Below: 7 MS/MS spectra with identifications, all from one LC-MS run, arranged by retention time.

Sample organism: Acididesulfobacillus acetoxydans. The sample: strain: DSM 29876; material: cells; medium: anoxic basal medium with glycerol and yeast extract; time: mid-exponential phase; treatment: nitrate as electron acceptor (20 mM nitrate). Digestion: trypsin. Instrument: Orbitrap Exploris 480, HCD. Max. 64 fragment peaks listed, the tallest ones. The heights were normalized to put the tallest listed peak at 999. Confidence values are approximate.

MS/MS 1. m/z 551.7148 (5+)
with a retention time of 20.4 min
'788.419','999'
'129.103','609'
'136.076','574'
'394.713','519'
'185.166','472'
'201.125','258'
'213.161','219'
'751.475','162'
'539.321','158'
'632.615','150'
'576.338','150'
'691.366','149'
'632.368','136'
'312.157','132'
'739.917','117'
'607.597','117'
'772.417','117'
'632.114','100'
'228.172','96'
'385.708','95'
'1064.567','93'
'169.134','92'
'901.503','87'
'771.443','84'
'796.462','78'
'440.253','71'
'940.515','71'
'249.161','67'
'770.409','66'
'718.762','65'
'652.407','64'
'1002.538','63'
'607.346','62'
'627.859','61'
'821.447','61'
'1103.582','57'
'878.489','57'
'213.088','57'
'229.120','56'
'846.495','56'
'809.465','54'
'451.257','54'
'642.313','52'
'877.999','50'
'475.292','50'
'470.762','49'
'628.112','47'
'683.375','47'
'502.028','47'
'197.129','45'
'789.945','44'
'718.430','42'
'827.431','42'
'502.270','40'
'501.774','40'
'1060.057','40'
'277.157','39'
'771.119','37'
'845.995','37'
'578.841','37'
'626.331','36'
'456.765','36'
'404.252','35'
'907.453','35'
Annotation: {"y3 +KEK": 404.252, "y4 +A": 475.292, "y5 +T": 576.338, "y6 +D": 691.366, "y7 +P": 788.419, "y7++": 394.713, "y8 +L": 901.503, "y8++": 451.257, "y9 +Y": 1064.567, "y18++": 1002.538, "y19++ +D": 1060.057, "y21+++ +PV": 772.417, "b2 +VL": 213.161, "b7": 751.475, "b16++": 845.995, "y1-H2O": 129.103, "y7-H2O": 770.409, "y7-H2O++": 385.708, "a2": 185.166, "int. PV-CO": 169.134, "int. PV": 197.129, "int. VE-CO": 201.125, "int. DP": 213.088, "int. VK": 228.172, "int. VE": 229.120, "int. IY-CO": 249.161, "int. IY": 277.157, "int. PVD": 312.157, "int. KPVD": 440.253, "int. PDTAKE": 642.313, "int. PVEKTQ": 683.375, "immonium Y": 136.076, "b16++ iso1": 846.495}
Match: VLVKPVDPVEKTQSGIYLPDTAKEK (prob. 90%)

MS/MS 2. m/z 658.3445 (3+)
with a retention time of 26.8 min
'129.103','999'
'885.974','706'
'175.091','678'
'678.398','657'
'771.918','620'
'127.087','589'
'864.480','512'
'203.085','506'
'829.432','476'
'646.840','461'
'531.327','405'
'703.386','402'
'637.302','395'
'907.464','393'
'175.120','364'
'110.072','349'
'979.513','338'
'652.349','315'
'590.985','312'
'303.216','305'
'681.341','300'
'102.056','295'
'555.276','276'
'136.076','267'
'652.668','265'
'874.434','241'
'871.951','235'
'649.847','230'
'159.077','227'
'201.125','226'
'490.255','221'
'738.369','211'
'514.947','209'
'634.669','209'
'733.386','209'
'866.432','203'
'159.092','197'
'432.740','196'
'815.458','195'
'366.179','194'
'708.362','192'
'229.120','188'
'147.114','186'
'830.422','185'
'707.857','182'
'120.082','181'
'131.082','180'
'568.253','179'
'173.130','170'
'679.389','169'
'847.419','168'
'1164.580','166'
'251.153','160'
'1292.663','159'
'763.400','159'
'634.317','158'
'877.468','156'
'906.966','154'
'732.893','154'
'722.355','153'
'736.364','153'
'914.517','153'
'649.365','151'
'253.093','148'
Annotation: {"y1 +K": 147.114, "y2 +R": 303.216, "y4 +LD": 531.327, "y5 +F": 678.398, "y6 +W": 864.480, "y6++": 432.740, "y7 +D": 979.513, "y7++": 490.255, "y11++": 646.840, "y12++ +L": 703.386, "y13++ +H": 771.918, "y14++ +D": 829.432, "y15++ +L": 885.974, "y15+++": 590.985, "y16+++ +M": 634.669, "b2 +AM": 203.085, "b5 +LDH": 568.253, "b6 +L": 681.341, "b7 +G": 738.369, "b9 +AG": 866.432, "b11++ +KD": 555.276, "y1-H2O": 129.103, "y13-NH3++": 763.400, "y15-NH3++": 877.468, "a2": 175.091, "precursor-H2O+++": 652.349, "precursor-NH3+++": 652.668, "int. LD-CO": 201.125, "int. LD": 229.120, "int. HL": 251.153, "int. DH": 253.093, "int. LDH": 366.179, "immonium H": 110.072, "immonium F": 120.082, "immonium W": 159.092}
Match: AMLDHLGAGKDWFLDRK (prob. 99%)

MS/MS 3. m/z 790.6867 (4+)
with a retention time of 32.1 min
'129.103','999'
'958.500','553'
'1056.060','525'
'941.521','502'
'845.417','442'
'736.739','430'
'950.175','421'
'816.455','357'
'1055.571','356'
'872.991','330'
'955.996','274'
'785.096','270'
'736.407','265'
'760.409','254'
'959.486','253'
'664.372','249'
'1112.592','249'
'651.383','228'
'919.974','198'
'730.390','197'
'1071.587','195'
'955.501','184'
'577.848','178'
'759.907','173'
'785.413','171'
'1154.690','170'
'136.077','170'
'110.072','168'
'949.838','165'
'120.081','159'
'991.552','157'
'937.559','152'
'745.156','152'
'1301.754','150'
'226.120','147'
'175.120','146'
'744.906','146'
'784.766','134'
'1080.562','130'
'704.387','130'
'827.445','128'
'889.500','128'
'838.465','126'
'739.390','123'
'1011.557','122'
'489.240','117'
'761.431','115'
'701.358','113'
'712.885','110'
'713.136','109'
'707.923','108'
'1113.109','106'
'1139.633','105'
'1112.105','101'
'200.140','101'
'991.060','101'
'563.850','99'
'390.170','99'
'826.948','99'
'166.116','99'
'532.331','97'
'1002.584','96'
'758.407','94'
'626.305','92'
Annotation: {"y1 +R": 175.120, "y4 +PLF": 532.331, "y6 +TQ": 761.431, "y7 +Q": 889.500, "y8 +L": 1002.584, "y9 +H": 1139.633, "y13++": 758.407, "y14++ +H": 826.948, "y16++ +DA": 919.974, "y17++ +A": 955.501, "y19++ +SL": 1055.571, "y20++ +I": 1112.105, "y27+++": 949.838, "b9": 838.465, "b10 +V": 937.559, "immonium H": 110.072, "immonium F": 120.081, "immonium Y": 136.077, "y14++ iso1": 827.445, "y27+++ iso1": 950.175, "y17++ iso1": 955.996}
Match: LAKPQASAAVISLADAHAYAAHLQTQPLFR (prob. 90%)

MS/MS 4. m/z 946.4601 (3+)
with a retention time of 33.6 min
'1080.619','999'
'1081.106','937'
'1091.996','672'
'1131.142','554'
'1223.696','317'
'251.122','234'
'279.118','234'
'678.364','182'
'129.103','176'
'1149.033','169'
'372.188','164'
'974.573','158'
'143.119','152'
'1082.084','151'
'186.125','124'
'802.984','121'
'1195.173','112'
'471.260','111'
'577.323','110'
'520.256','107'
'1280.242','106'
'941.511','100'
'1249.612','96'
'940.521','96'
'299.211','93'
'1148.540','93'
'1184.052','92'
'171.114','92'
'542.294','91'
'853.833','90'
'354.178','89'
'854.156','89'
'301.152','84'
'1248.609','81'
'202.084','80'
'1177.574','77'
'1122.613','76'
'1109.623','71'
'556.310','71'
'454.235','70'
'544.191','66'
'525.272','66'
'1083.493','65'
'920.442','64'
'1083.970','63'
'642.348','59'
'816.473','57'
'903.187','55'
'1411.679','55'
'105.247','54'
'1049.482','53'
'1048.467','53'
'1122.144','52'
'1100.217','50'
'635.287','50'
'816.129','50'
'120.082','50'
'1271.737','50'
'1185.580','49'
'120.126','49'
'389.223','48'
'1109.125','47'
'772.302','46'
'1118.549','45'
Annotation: {"y3 +NQK": 389.223, "y4 +M": 520.256, "y5 +D": 635.287, "y7 +WV": 920.442, "y8 +E": 1049.482, "y9 +K": 1177.574, "y10 +A": 1248.609, "y11 +Y": 1411.679, "y18++": 1091.996, "y19++ +I": 1148.540, "y20++ +A": 1184.052, "b2 +AV": 171.114, "b4 +SN": 372.188, "b5 +V": 471.260, "b6 +A": 542.294, "y1-H2O": 129.103, "y18-NH3++": 1083.493, "b4-H2O": 354.178, "b5-NH3": 454.235, "b6-NH3": 525.272, "a2": 143.119, "int. VSN": 301.152, "int. PSEDD": 544.191, "y19++ iso1": 1149.033, "y10 iso1": 1249.612}
Match: AVSNVAIPSEDDVEYAKEWVDMNQK (prob. 99%)

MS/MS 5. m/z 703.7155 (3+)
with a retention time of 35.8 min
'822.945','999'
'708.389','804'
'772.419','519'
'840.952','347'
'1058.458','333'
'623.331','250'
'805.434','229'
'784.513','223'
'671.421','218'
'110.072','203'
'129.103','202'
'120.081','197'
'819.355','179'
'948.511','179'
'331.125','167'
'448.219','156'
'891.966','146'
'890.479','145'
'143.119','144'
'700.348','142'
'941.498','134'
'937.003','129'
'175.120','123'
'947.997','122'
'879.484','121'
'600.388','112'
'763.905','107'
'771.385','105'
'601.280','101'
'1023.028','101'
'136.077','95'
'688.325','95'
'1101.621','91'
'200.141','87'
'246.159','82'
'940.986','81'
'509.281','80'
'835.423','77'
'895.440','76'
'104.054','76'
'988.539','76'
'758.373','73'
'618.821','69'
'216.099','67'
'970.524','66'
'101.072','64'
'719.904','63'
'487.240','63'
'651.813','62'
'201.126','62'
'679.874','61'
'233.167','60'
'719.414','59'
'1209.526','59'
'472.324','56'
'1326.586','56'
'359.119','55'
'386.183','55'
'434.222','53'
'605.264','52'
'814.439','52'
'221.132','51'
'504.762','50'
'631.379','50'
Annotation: {"y6": 631.379, "y9 +DEI": 988.539, "y10 +L": 1101.621, "b8": 758.373, "b9 +H": 895.440, "b9++": 448.219, "b10++ +I": 504.762, "b12++ +LD": 618.821, "y1-H2O": 129.103, "y9-H2O": 970.524, "a2": 143.119, "immonium H": 110.072}
Match: GLSGKDAEHILDEIGITVNK (prob. 90%)
Likely co-fragmented peptide: TFHTGGVAGDDITQGLPRVEELFEAR/4 at m/z 704.61, with y1 175.120, y2 246.159, b3 386.183, b6 601.280, b7 700.348, b8 771.385, b11 1058.458

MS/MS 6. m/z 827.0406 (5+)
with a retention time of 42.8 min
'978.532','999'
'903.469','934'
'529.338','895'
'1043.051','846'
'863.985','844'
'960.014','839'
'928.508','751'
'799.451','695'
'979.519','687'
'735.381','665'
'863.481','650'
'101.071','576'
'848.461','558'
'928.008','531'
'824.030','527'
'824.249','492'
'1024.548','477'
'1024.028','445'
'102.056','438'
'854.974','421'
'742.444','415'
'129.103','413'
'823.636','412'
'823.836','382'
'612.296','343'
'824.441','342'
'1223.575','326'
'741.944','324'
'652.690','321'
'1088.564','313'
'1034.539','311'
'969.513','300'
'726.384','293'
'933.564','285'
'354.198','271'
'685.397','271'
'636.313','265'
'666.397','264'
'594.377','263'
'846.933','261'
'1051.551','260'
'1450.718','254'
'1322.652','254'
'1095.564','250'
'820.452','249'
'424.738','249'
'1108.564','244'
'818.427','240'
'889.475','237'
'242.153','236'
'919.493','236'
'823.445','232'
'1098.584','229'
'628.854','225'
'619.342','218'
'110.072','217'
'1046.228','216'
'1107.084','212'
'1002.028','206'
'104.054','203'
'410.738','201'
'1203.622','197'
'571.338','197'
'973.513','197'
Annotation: {"y5": 529.338, "y6 +H": 666.397, "y10++": 571.338, "y11++ +D": 628.854, "y12++ +L": 685.397, "y13++ +L": 741.944, "y14++ +D": 799.451, "y15++ +Q": 863.481, "y16++ +E": 928.008, "y17++ +T": 978.532, "y17+++": 652.690, "y18++ +E": 1043.051, "y19++ +Q": 1107.084, "y28+++": 1051.551, "b2 +LQ": 242.153, "b5 +EHQ": 636.313, "b6 +V": 735.381, "b7 +L": 848.461, "b7++": 424.738, "b8 +M": 979.519, "b9 +E": 1108.564, "b10 +D": 1223.575, "b10++": 612.296, "b11 +V": 1322.652, "b12 +Q": 1450.718, "b14++ +KG": 818.427, "b15++ +G": 846.933, "b16++ +L": 903.469, "b17++ +L": 960.014, "b18++ +Q": 1024.028, "b19++ +E": 1088.564, "b21++ +TE": 1203.622, "y1-H2O": 129.103, "y15-NH3++": 854.974, "y16-NH3++": 919.493, "y17-H2O++": 969.513, "y18-NH3++": 1034.539, "y19-NH3++": 1098.584, "precursor-H2O^5": 823.445, "precursor-NH3^5": 823.636, "immonium Q": 101.071, "immonium E": 102.056, "immonium M": 104.054, "immonium H": 110.072, "y13++ iso1": 742.444, "precursor-NH3^5 iso1": 823.836, "precursor-NH3^5 iso2": 824.030, "y15++ iso1": 863.985, "y16++ iso1": 928.508}
Match: LQEHQVLMEDVQKGGLLQETEQDLLDKFSLHPLATK (prob. 99%)

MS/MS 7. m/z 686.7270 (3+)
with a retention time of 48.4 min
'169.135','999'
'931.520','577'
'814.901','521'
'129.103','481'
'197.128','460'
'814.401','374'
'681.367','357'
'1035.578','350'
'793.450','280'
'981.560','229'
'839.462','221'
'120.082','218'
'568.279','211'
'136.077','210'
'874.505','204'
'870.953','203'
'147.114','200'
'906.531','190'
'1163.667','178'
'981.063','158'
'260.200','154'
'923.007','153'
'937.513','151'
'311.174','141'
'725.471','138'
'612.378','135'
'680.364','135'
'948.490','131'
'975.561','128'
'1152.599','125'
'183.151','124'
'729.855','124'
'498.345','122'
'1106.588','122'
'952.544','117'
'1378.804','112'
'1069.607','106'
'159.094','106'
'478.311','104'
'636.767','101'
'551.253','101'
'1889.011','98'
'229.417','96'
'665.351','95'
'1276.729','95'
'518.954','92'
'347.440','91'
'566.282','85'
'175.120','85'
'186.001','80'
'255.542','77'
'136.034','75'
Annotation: {"y1 +K": 147.114, "y2 +L": 260.200, "y4 +AF": 478.311, "y6 +SD": 680.364, "y7 +I": 793.450, "y8 +L": 906.531, "y9 +E": 1035.578, "y10 +K": 1163.667, "y11 +L": 1276.729, "y16++": 874.505, "y17++ +N": 931.520, "y18++ +V": 981.063, "b2 +PV": 197.128, "b3 +N": 311.174, "b6 +GAE": 568.279, "b7 +I": 681.367, "b13": 1378.804, "y1-H2O": 129.103, "y17-NH3++": 923.007, "b6-NH3": 551.253, "a2": 169.135, "immonium F": 120.082, "y18++ iso1": 981.560}
Match: PVNGAEITLKELISDAFLK (prob. 99%)